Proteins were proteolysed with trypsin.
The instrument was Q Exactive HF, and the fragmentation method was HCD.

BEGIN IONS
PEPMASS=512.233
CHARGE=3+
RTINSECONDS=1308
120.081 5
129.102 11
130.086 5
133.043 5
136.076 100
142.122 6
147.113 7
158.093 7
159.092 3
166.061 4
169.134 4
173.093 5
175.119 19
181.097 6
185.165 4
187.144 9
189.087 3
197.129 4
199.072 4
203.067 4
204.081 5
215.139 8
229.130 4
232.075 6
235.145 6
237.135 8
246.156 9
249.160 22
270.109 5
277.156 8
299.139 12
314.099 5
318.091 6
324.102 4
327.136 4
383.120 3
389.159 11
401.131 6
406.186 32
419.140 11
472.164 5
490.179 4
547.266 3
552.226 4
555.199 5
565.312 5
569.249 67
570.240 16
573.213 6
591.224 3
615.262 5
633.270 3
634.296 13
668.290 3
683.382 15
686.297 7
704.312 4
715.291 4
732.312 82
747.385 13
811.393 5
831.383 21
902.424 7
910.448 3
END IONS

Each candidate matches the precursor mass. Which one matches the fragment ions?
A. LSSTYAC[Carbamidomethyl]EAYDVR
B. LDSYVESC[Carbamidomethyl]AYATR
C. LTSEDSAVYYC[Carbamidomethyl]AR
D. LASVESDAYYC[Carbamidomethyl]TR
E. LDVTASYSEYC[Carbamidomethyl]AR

Answer C: LTSEDSAVYYC[Carbamidomethyl]AR. Count of matched b and y ions: 1 for A, 1 for B, 10 for C, 1 for D and 4 for E.

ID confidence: high
What each peak is:
mz,ion
133.043,Imm-C(cam)
136.076,Imm-Y
158.093,y1-NH3
175.119,y1
187.144,a2
189.087,int. TS
197.129,b2-H2O
203.067,int. DS
204.081,int. C[Carbamidomethyl]A-CO
215.139,b2
229.130,y2-NH3
232.075,int. C[Carbamidomethyl]A
246.156,y2
299.139,int. YY-CO
324.102,int. YC[Carbamidomethyl]
327.136,int. YY
389.159,y3-NH3
406.186,y3
419.140,int. SEDS
552.226,y4-NH3
569.249,y4
615.262,b6-H2O
633.270,b6
686.297,b7-H2O
704.312,b7
715.291,y5-NH3
732.312,y5
831.383,y6
902.424,y7